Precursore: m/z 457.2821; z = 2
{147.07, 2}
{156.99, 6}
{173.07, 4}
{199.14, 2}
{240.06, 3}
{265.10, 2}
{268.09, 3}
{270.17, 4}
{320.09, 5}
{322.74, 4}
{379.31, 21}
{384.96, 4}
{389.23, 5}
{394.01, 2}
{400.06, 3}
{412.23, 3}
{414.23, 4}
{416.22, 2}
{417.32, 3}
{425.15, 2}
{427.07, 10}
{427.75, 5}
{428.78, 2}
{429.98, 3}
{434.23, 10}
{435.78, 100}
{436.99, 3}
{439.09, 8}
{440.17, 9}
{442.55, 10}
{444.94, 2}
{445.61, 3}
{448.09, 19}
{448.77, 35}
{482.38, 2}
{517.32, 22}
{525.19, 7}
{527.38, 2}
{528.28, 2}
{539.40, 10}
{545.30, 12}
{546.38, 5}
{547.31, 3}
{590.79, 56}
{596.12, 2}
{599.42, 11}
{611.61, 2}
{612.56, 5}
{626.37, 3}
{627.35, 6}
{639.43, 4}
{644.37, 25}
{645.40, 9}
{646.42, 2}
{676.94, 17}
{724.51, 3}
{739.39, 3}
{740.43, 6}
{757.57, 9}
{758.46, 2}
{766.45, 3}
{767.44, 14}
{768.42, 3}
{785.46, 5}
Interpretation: (carb)-IIVRGGQK
Estimated confidence: 85%
Other candidates: -
Elemental formula: C39H72N14O11
Bond coverage: 6 of 7
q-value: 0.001
Protein: UDP-N-acetylglucosamine 1-carboxyvinyltransferase 1 (murAA, P70965)
Protein's organism: Bacillus subtilis
Precursor neutral mass: 912.550 Da
Residues whose order the peaks leave open: none
Marked peaks: y_1 147.07, b_1 156.99, b_2 270.17, y_7 2+ 379.31, y_4 389.23, prec-H2O 2+ 448.09, y_5-NH3 528.28, y_5 545.30, y_5 iso1 546.38, y_6-H2O 626.37, y_6-NH3 627.35, b_6 639.43, y_6 644.37, y_6 iso1 645.40, y_7-NH3 740.43, y_7 757.57, y_7 iso1 758.46, b_7 767.44, b_7 iso1 768.42

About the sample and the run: Organism: Bacillus subtilis subsp. subtilis str. 168. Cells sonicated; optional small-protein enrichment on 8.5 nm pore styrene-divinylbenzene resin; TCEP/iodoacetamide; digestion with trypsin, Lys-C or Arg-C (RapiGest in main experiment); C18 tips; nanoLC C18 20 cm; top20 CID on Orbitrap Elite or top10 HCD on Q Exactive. The sample: strain: 168 trp+; material: cells; extract: Lys-C digest; method: LTQ Orbitrap Elite, CID. Protease used: trypsin. These are CID spectra. Fragment m/z values are accurate only to about 0.5.